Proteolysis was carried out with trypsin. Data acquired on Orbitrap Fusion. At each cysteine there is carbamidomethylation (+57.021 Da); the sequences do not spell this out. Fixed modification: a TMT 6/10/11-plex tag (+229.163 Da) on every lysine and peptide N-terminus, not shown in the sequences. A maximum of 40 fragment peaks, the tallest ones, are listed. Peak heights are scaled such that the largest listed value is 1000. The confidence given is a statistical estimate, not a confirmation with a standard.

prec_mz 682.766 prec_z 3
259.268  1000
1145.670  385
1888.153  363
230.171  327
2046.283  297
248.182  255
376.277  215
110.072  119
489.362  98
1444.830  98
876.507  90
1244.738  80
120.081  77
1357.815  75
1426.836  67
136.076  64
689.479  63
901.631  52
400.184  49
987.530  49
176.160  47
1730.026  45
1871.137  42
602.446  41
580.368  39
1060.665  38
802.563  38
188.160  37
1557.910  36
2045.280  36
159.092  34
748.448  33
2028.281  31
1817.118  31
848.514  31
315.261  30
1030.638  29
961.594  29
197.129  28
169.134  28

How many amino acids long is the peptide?
12 amino acid residues.

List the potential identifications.
SLNKEDVLSILK
Confidence: 0.99

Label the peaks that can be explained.
y1 (376.277) | y2 (489.362) | y3 (602.446) | y4 (689.479) | y5 (802.563) | y6 (901.631) | b5 (1030.638) | b6 (1145.670) | b7 (1244.738) | b8 (1357.815) | b9-H2O (1426.836) | p (2046.283) | cleaved tag (230.171)

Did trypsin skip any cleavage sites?
1 (after K4).

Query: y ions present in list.
y1, y2, y3, y4, y5 and y6.